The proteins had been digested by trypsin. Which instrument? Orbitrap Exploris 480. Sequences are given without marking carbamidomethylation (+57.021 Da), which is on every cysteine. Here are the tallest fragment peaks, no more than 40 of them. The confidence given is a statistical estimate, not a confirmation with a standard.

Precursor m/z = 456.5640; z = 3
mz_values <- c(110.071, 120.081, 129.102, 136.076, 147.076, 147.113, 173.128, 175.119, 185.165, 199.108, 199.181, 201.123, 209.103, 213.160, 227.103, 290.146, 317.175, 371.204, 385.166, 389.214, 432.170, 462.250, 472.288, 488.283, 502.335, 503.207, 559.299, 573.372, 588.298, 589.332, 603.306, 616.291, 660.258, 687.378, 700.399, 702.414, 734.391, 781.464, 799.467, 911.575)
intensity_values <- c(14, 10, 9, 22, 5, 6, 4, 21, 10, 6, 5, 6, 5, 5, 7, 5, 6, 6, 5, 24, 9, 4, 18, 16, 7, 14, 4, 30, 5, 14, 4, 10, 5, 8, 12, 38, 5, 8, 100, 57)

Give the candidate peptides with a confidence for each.
1. MYHAIYTVVDR 0.99

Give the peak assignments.
389.214 is y3, 136.076 is immonium Y, 175.119 is y1, 488.283 is y4, 589.332 is y5, 110.071 is immonium H, 503.207 is b4, 616.291 is b5, 432.170 is b3, 371.204 is y3-H2O, 290.146 is y2, 588.298 is a5

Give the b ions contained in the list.
b3, b4 and b5.

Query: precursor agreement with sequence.
From the calculated m/z, 456.5641, an error of -0.1 ppm follows.

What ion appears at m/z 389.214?
The ion y3 gives the peak at m/z 389.214; it corresponds to the last 3 residues (VDR), charge 1+.

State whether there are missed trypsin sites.
There are none.